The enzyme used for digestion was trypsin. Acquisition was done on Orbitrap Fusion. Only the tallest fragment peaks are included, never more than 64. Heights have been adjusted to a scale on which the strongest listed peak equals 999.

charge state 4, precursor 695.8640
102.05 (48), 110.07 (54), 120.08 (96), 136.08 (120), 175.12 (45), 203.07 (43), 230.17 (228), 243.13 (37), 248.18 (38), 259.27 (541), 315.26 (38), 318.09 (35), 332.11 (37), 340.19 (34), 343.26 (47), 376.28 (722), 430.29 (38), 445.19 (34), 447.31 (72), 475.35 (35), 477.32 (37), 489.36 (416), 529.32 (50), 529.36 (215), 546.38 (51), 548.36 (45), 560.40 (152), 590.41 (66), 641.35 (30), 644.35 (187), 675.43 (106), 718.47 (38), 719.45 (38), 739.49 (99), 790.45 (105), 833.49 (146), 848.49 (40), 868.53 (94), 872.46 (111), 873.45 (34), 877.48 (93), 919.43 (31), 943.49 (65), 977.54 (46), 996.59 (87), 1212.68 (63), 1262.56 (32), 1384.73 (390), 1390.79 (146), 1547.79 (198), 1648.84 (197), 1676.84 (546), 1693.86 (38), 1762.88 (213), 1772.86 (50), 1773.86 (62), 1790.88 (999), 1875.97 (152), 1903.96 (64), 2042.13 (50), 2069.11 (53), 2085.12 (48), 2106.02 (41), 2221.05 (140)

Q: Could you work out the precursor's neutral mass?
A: The calculation (m/z − 1.00728) × 4 returns 2779.427 Da.

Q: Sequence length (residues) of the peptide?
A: It contains 21 residues.

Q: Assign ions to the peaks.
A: 376.28 -> y1, 489.36 -> y2, 560.40 -> y3, 675.43 -> y4, 790.45 -> y5, 877.48 -> y6, 343.26 -> b1, 529.32 -> b3, 644.35 -> b4, 872.46 -> b6, 943.49 -> b7, 1212.68 -> b9, 1384.73 -> b11, 1547.79 -> b12, 1676.84 -> b13, 1790.88 -> b14, 1903.96 -> b15, 2106.02 -> b17, 2221.05 -> b18, 1772.86 -> b14-H2O, 1773.86 -> b14-NH3, 315.26 -> a1, 1648.84 -> a13, 1762.88 -> a14, 1875.97 -> a15, 203.07 -> int. SD, 318.09 -> int. SDD, 102.05 -> immonium E, 136.08 -> immonium Y, 230.17 -> intact tag

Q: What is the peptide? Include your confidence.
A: [+229.1629]-IAN[+0.9840]DIDAIRGDYENLSDDALK[+229.1629] (confident, 98%)

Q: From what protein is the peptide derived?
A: Protein translocase subunit SecA (secA, P28366), residues 22 to 42.

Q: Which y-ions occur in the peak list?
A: y1, y2, y3, y4, y5 and y6.

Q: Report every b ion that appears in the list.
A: b1, b3, b4, b6, b7, b9, b11, b12, b13, b14, b15, b17 and b18.